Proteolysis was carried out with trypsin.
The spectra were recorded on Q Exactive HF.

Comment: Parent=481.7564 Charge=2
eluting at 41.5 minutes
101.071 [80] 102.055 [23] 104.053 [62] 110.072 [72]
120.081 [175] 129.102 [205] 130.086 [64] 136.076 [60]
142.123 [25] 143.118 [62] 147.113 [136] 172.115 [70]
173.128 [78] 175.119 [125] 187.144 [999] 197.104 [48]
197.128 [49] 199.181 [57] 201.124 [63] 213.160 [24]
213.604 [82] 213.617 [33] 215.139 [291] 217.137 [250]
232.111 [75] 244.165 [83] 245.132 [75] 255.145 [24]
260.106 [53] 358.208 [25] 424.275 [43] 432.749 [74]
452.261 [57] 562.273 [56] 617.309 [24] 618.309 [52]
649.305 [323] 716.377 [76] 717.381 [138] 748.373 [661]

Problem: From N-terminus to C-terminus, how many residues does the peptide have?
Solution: A total of 8 residues.

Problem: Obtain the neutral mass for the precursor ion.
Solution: Applying (m/z − 1.00728) × 2 yields 961.498 Da.

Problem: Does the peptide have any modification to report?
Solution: No reportable modification.

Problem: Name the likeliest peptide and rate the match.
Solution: TIVSSWNR
Confidence in the match: very strong

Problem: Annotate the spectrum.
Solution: [(187.144, "a2"), (748.373, "y6"), (649.305, "y5"), (215.139, "b2"), (175.119, "y1"), (562.273, "y4"), (197.128, "b2-H2O"), (213.160, "IV internal")]

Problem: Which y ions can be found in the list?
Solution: y1, y4, y5 and y6.

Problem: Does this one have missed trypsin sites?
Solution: Zero missed sites.

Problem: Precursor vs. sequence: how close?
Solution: Error +0.1 ppm vs. calculated m/z 481.7563.